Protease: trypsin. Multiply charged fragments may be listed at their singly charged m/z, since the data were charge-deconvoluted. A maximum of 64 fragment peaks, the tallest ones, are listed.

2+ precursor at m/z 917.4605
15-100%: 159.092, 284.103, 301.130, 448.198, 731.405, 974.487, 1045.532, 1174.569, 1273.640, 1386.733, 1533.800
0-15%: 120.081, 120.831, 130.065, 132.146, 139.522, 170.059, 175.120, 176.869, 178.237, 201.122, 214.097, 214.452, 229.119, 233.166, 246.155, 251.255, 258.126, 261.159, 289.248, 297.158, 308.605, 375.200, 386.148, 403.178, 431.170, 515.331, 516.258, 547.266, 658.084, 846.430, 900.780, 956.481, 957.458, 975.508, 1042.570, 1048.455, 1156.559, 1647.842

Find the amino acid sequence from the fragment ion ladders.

The precursor at m/z 917.4605 with charge 2+ has a neutral mass of 1832.906 Da.

Starting from water plus a proton (19.018), the y series reads from the C-terminus:
y1 175.120: +156.102 = R
y2 246.155: +71.035 = A
y ion 515.331: +269.176 = maybe L/I + R; order not shown
y ion 731.405: +216.074 = maybe D + T, or E + S; order not shown
y ion 846.430: +115.025 = D
y ion 974.487: +128.057 = Q
y ion 1045.532: +71.045 = A
y ion 1174.569: +129.037 = E
y ion 1273.640: +99.071 = V
y ion 1386.733: +113.093 = L/I
y ion 1533.800: +147.067 = F
y ion 1647.842: +114.042 = N
Step from the last y ion to MH+: 186.07 = W

With a proton (1.007) as the starting point, the b ladder from the N-terminus reads:
b2 301.130: +300.123 = maybe H + Y, or N + W; order not shown
b3 448.198: +147.068 = F

Combined: WNFLVEAQD<216.074><269.176>AR. These steps give only the mass of each gap. L = Leu or Ile.

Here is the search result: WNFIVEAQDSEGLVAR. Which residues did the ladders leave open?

216.074 Da is SE, whose residues add up to 216.075.
269.176 Da is GLV, whose residues add up to 269.174.
Total: 1832.906 Da calculated, 1832.906 Da from the precursor.

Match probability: 99%
Assigned peaks: 120.081 (immonium F); 159.092 (immonium W); 175.120 (y1); 201.122 (int(VE-CO)); 229.119 (int(VE)); 233.166 (int(FI-CO)); 246.155 (y2); 261.159 (int(FI)); 284.103 (b2-NH3); 301.130 (b2); 375.200 (int(NFI)); 431.170 (b3-NH3); 448.198 (b3); 515.331 (y5); 731.405 (y7); 846.430 (y8); 956.481 (y9-H2O); 957.458 (y9-NH3); 974.487 (y9); 1045.532 (y10); 1156.559 (y11-H2O); 1174.569 (y11); 1273.640 (y12); 1386.733 (y13); 1533.800 (y14); 1647.842 (y15)